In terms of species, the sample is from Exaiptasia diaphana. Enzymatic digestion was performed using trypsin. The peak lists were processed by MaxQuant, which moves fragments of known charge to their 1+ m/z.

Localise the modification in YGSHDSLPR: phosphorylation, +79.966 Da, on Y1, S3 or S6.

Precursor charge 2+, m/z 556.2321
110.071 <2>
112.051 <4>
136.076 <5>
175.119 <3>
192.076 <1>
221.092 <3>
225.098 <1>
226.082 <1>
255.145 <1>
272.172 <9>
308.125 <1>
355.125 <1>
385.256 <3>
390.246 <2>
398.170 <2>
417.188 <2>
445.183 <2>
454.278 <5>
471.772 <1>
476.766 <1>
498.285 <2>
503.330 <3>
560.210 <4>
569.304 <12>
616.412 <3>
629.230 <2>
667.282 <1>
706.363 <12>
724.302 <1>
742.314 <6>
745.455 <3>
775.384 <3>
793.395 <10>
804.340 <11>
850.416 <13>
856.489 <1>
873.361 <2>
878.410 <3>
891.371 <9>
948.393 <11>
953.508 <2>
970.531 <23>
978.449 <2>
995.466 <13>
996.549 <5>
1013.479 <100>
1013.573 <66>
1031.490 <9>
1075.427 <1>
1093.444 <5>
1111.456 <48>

Position of the modification: S6. Written out: YGSHDS[+79.9663]LPR. The assignment to S6 agrees with b4 at 445.183, b5 at 560.210 and y6 at 804.340, while the assignment to S3 does not. Checked against y6 at 804.340, y7 at 891.371 and y8 at 948.393: S6 fits, no fit for Y1.

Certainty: 99%
Fragment ions: prec = 1111.456 | y8-H3PO4 = 850.416 | y6-H3PO4 = 706.363 | y5-H3PO4 = 569.304 | y8 = 948.393 | y6 = 804.340 | y7-H3PO4 = 793.395 | y7 = 891.371 | y2 = 272.172 | b7-H3PO4 = 742.314 | Y immonium = 136.076 | y4-H3PO4 = 454.278 | b5 = 560.210 | y3 = 385.256 | y1 = 175.119 | b2 = 221.092 | a4 = 417.188 | b6-H3PO4 = 629.230 | y7-H2O = 873.361 | b4 = 445.183 | H immonium = 110.071 | y5 = 667.282 | y2-NH3 = 255.145 | b3 = 308.125